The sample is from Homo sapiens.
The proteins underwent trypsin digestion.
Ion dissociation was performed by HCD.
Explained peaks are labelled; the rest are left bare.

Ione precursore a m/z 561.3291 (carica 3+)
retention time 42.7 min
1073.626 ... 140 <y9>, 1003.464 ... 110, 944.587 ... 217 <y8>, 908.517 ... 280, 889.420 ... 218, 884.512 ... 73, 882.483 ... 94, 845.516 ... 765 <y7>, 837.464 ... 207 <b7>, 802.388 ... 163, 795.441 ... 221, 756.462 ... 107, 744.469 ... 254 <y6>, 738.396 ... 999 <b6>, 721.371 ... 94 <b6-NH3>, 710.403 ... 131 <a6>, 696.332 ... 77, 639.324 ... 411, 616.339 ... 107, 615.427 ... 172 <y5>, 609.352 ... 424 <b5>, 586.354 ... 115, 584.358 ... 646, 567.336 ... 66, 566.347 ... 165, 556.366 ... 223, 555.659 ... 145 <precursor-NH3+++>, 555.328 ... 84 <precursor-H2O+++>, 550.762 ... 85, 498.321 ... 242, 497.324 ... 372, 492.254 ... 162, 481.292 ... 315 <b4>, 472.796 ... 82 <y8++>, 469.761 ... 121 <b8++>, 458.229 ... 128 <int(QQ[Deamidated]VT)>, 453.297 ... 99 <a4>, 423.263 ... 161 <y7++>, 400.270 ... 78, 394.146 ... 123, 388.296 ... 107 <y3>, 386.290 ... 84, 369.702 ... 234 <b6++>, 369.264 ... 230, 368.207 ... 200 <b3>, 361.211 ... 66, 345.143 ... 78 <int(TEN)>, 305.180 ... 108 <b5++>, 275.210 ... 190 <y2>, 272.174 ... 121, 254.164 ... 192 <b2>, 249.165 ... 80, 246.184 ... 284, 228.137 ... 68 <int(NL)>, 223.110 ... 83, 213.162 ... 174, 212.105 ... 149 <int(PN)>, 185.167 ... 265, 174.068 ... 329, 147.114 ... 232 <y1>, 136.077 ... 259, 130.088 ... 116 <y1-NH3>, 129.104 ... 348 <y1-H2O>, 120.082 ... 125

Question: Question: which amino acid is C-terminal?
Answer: Lysine, K.

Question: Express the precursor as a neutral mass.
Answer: With 1.00728 as the proton mass, (m/z − 1.00728) × 3 = 1680.965 Da.

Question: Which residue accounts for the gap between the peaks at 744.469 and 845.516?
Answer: Gap 101.047: threonine (T), residue mass 101.048.

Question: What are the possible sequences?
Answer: RPNLQQ[Deamidated]VTENLIKK
How sure: 99%

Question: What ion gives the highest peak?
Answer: m/z: 738.396 | Ion: b6 | Description: the first 6 residues (RPNLQQ), charge 1+

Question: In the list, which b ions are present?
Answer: b2, b3, b4, b5, b6, b7 and b8.

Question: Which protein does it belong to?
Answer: BMP/retinoic acid-inducible neural-specific protein 2 (BRINP2, Q9C0B6), residues 128 to 141.

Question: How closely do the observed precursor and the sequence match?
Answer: Using the theoretical m/z of 561.3247, one obtains an error of +7.8 ppm.